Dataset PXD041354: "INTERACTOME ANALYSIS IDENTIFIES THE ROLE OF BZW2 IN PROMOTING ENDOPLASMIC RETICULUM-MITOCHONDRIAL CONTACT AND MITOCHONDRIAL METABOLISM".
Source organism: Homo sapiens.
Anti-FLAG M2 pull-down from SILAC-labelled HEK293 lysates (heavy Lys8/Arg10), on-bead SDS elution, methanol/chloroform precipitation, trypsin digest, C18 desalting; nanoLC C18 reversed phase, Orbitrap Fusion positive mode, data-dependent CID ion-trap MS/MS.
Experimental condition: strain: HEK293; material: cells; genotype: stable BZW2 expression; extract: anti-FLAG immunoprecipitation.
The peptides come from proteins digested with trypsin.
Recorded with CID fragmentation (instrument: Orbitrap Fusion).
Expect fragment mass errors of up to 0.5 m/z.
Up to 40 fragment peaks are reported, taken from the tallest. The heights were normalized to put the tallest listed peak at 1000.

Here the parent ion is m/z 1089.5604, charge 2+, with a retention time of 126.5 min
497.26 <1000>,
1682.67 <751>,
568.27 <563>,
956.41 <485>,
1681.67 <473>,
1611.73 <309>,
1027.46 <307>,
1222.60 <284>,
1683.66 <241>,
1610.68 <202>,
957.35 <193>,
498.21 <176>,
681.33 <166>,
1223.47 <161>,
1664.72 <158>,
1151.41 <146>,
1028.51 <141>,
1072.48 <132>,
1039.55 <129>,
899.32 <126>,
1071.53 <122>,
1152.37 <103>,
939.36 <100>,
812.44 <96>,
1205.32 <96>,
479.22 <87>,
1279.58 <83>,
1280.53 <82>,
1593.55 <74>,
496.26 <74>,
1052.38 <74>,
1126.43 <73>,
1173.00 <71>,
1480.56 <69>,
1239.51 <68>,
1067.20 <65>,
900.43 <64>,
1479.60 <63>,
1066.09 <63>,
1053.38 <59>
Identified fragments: 497.26 [y5], 568.27 [y6 +A], 681.33 [y7 +L], 812.44 [y8 +M], 899.32 [y9 +S], 956.41 [y10 +G], 1027.46 [y11 +A], 1126.43 [y12 +V], 1239.51 [y13 +L], 939.36 [b8], 1052.38 [b9 +L], 1151.41 [b10 +V], 1222.60 [b11 +A], 1279.58 [b12 +G], 1610.68 [b15 +SML], 1681.67 [b16 +A], 1479.60 [b14-18], 1480.56 [b14-17], 1664.72 [b16-17], 479.22 [y5-18 or y10(2+)], 498.21 [y5 isotope], 900.43 [y9 isotope], 957.35 [y10 isotope], 1028.51 [y11 isotope], 1053.38 [b9 isotope], 1152.37 [b10 isotope], 1223.47 [b11 isotope], 1280.53 [b12 isotope]
Rank 1: YADTLFDILVAGSMLAPGGTR[Label:13C(6)15N(4)]
Confidence in the match: 0.90
Modified residues: a heavy SILAC label on R21 | Elemental formula: C91[13C]6H154N20[15N]4O30S | Backbone bonds with an ion: 9 of 20 | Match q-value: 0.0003 | Protein: eIF5-mimic protein 1 (BZW2, Q9Y6E2) | Protein positions: 64-84 | Organism: Homo sapiens